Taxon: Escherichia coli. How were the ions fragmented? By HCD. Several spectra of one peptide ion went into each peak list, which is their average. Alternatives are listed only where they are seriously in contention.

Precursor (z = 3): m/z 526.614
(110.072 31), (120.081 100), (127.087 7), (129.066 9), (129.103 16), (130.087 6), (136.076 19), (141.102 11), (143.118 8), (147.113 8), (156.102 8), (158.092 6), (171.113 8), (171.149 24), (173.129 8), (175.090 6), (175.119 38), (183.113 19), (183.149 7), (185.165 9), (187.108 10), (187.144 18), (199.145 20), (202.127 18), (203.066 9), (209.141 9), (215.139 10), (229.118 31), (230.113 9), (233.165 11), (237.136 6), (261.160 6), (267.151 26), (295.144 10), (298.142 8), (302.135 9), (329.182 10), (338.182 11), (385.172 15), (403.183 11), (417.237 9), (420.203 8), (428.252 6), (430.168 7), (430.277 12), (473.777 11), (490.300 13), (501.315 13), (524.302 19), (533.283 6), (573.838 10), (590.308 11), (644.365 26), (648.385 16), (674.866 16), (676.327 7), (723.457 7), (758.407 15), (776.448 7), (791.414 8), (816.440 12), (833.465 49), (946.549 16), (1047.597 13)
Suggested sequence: DLSDVTLGQFAGK[Propionamide]R - low
Identified fragments: immonium F at 120.081, y1-NH3 at 158.092, y1 at 175.119, b2 at 229.118, b3-H2O at 298.142